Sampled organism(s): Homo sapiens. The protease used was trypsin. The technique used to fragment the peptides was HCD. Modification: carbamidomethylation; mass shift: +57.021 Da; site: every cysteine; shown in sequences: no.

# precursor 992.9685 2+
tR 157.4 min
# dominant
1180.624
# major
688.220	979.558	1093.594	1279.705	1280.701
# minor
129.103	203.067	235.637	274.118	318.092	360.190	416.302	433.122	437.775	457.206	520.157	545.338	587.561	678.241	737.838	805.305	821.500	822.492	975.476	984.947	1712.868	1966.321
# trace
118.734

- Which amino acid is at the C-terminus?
  K, lysine.

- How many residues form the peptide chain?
  17 residues in total.

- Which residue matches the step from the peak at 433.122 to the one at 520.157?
  Peak-to-peak difference 87.035; matches serine (S), residue mass 87.032.

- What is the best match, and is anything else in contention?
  {"SDDDSWVSNGTYLELRK": "99%"}

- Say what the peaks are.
  416.302 is y3 | 545.338 is y4 | 821.500 is y6 | 979.558 is y8 | 1093.594 is y9 | 1180.624 is y10 | 1279.705 is y11 | 203.067 is b2 | 318.092 is b3 | 433.122 is b4 | 520.157 is b5 | 805.305 is b7 | 129.103 is y1-18 | 688.220 is b6-18 | 274.118 is int SW | 1280.701 is y11 isotope

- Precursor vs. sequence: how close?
  Theoretical m/z 992.9660; mass error +2.5 ppm.

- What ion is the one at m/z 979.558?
  m/z 979.558 = y8; the last 8 residues (GTYLELRK), charge 1+.

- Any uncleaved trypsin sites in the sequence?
  Yes: after R16 (1 in all).